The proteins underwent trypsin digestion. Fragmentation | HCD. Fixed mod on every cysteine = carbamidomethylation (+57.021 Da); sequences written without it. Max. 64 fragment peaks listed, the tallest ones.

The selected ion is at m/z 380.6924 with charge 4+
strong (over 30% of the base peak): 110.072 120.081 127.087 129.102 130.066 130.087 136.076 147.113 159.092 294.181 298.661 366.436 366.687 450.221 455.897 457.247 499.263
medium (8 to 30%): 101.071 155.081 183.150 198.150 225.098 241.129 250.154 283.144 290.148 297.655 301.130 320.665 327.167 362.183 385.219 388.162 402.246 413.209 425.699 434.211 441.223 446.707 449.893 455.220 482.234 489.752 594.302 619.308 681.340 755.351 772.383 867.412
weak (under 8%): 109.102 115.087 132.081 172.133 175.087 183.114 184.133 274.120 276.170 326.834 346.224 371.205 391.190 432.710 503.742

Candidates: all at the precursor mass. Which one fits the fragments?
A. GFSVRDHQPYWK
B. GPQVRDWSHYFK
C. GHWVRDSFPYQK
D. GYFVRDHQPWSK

Answer: B, GPQVRDWSHYFK.

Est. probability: 99%
Interpreted peaks:
y1 147.113
y2 294.181
y3 457.247
y4 594.302
y4(2+) 297.655
y5 681.340
y6 867.412
y6(2+) 434.211
y9(2+) 619.308
y9(3+) 413.209
y10(3+) 455.897
y11(4+) 366.436
b2 155.081
b3 283.144
b6(2+) 327.167
y1-H2O 129.102
y1-NH3 130.087
y2-H2O 276.170
y6-NH3(2+) 425.699
b8-NH3(2+) 455.220
a2 127.087
internal SH 225.098
internal WS 274.120
internal HY 301.130
internal VRD 371.205
internal SHY 388.162
internal QVRD 499.263
immonium Q 101.071
immonium H 110.072
immonium F 120.081
immonium Y 136.076
immonium W 159.092
y11(4+)+i 366.687